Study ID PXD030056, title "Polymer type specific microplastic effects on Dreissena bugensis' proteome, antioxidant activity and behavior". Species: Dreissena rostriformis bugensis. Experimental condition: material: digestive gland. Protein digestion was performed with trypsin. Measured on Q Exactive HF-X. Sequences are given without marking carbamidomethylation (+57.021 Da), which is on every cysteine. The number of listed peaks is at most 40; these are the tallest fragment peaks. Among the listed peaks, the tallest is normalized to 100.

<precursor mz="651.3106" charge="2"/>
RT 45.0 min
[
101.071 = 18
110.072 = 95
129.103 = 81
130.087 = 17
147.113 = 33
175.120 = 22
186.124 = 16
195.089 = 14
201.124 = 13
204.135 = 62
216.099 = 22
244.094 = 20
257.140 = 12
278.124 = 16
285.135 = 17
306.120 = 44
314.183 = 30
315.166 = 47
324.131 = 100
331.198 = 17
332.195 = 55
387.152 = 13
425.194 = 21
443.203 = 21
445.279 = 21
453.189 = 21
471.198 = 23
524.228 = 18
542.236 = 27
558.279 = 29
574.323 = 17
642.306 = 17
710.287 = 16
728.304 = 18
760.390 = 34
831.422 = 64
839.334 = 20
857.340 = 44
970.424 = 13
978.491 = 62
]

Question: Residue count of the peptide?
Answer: The peptide has 12 residues.

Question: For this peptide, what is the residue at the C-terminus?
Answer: Lysine, written K.

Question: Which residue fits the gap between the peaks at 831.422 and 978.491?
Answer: The spacing comes out at 147.069. That corresponds to phenylalanine (F), residue mass 147.068.

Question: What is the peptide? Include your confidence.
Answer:
1. EGHFAADEIQGK, 99%

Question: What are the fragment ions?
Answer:
m/z 324.131: b3
m/z 110.072: immonium H
m/z 129.103: y1-18
m/z 831.422: y8
m/z 204.135: y2
m/z 978.491: y9
m/z 332.195: y3
m/z 315.166: y3-17
m/z 306.120: b3-18
m/z 857.340: b8
m/z 760.390: y7
m/z 147.113: y1
m/z 314.183: y3-18
m/z 558.279: y10^2
m/z 542.236: b5
m/z 471.198: b4
m/z 445.279: y4
m/z 453.189: b4-18
m/z 443.203: a4
m/z 839.334: b8-18
m/z 101.071: immonium Q
m/z 728.304: b7
m/z 524.228: b5-18
m/z 285.135: int HF
m/z 642.306: parent-18^2
m/z 130.087: y1-17
m/z 574.323: y5
m/z 186.124: y2-18
m/z 710.287: b7-18
m/z 195.089: int GH
m/z 387.152: int AADE
m/z 970.424: b9
m/z 257.140: int HF-28

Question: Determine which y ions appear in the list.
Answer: y1, y2, y3, y4, y5, y7, y8, y9 and y10.